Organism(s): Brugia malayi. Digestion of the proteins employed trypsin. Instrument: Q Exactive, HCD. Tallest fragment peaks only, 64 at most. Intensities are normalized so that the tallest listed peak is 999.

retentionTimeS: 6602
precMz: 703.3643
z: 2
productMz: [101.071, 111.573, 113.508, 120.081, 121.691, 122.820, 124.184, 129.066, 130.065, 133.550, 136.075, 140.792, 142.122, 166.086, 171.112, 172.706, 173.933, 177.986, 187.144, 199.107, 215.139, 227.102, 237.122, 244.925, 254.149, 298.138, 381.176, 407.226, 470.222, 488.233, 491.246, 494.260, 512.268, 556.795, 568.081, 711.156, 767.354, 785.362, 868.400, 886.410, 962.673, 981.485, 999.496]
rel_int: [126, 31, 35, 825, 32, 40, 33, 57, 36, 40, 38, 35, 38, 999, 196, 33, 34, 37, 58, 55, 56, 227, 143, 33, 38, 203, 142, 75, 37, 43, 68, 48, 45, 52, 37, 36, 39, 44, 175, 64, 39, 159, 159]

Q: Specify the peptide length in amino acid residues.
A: Residues: 14.

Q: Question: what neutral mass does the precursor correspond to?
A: Neutral mass: 1404.714 Da; formula: (m/z − 1.00728) × 2.

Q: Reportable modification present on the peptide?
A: No modification to report.

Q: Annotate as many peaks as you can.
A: {"y1": 166.086, "y2": 237.122, "y4": 407.226, "b2": 215.139, "b5": 488.233, "b8": 785.362, "b9": 886.410, "b10": 999.496, "b3-H2O": 254.149, "b5-H2O": 470.222, "b8-H2O": 767.354, "b9-H2O": 868.400, "b10-H2O": 981.485, "a2": 187.144, "int. GA-CO": 101.071, "int. GA": 129.066, "int. IG": 171.112, "int. PE-CO": 199.107, "int. PE": 227.102, "int. PEA": 298.138, "int. PEATI": 512.268, "F immonium": 120.081}

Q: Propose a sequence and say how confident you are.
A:
* LTGTDPEATIIGAF: 0.99

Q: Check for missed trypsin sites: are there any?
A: Zero missed sites.

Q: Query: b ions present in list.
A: b2, b5, b8, b9 and b10.

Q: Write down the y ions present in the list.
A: y1, y2 and y4.